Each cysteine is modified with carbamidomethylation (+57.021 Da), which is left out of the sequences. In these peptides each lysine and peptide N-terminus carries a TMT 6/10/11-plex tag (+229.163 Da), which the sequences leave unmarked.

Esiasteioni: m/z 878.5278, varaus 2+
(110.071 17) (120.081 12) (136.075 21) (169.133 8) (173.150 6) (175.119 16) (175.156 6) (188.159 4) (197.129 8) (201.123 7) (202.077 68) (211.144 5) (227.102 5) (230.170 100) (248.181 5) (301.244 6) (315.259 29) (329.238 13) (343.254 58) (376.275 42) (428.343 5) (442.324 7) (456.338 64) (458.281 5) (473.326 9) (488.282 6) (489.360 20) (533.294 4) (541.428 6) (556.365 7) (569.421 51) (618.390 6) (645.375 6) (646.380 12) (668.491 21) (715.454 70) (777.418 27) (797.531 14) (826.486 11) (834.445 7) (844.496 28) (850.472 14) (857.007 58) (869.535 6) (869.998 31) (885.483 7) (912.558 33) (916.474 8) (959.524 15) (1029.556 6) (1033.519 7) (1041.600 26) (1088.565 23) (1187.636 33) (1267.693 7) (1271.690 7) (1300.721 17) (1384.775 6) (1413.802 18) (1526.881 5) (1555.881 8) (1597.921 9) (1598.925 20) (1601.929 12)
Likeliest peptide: ILIVEDEPELK
Match confidence: 0.99
Formula: C75[13C]8H140N14[15N]2O24 | Monoisotopic mass: 1755.0435 Da | Precursor mass error: -1.4 ppm | Share of listed intensity explained: 58% | Cleavages seen: 9 of 10 | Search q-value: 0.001
Peak annotations:
ion	m/z
intact tag	230.170
y4	715.454
b2	456.338
b1	343.254
b3	569.421
y1	376.275
b6	912.558
y8	1187.636
a1	315.259
y5	844.496
b7	1041.600
y7	1088.565
b4	668.491
y2	489.360
y10	1413.802
y9	1300.721
y6	959.524
b5	797.531
y5-H2O	826.486
b9	1267.693
a3	541.428
internal EP	227.102
a2	428.343

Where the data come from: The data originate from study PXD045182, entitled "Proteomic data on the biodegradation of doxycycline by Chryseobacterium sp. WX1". The analysed material came from Chryseobacterium sp. P567. Sample conditions: strain: WX1; material: cells; time: 24 h; medium: doxycycline degradation medium. For digestion, trypsin was used. MS2 spectra: HCD, acquired on Orbitrap Exploris 480.